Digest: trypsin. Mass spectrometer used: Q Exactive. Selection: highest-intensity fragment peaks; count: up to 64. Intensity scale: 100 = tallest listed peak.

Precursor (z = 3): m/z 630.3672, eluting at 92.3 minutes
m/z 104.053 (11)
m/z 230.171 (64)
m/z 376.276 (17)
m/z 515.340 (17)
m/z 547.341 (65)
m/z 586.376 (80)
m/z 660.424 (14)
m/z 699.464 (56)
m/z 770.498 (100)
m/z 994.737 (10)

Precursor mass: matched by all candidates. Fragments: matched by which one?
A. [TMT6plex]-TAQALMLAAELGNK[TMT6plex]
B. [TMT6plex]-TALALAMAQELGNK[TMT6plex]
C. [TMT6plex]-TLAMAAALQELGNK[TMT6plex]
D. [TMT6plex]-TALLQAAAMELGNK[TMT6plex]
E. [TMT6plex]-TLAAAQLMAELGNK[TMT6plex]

Choice B, [TMT6plex]-TALALAMAQELGNK[TMT6plex]. Counting the matched b and y ions gives 3 for A, 7 for B, 4 for C, 4 for D and 5 for E.

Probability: 0.99
Explained peaks:
104.053	immonium M
230.171	tag ion
376.276	y1+
515.340	b3+
547.341	y3+
586.376	b4+
660.424	y4+
699.464	b5+
770.498	b6+